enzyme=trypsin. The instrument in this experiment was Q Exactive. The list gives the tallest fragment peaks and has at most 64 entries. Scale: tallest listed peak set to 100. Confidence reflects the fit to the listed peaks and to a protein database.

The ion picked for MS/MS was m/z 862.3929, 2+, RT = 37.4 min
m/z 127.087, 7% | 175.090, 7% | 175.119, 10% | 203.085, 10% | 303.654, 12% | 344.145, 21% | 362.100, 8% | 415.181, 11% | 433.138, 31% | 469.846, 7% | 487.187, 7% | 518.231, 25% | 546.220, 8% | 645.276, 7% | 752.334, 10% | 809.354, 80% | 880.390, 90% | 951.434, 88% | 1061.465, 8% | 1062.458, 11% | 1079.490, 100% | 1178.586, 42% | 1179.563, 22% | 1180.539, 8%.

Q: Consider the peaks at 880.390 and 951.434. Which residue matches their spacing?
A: The spacing comes out at 71.044. That corresponds to alanine (A), residue mass 71.037.

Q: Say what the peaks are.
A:
- y12, 1079.490
- y10, 880.390
- y11, 951.434
- y9, 809.354
- b4, 433.138
- int(DDL), 344.145
- y12-17, 1062.458
- y8, 752.334
- y1, 175.119
- b2, 203.085
- y12-18, 1061.465
- int(MDD), 362.100
- b5, 546.220
- a2, 175.090

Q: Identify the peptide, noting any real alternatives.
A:
1. AMDDLVQAAGGGSTSGMR (confident, 99%)

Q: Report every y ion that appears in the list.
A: y1, y8, y9, y10, y11 and y12.

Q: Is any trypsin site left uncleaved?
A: None.

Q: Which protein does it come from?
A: Uncharacterized protein (WT26_13320, A0A1B4PSL2, Burkholderia cepacia), residues 284 to 301; number of other genes with the same peptide: 10.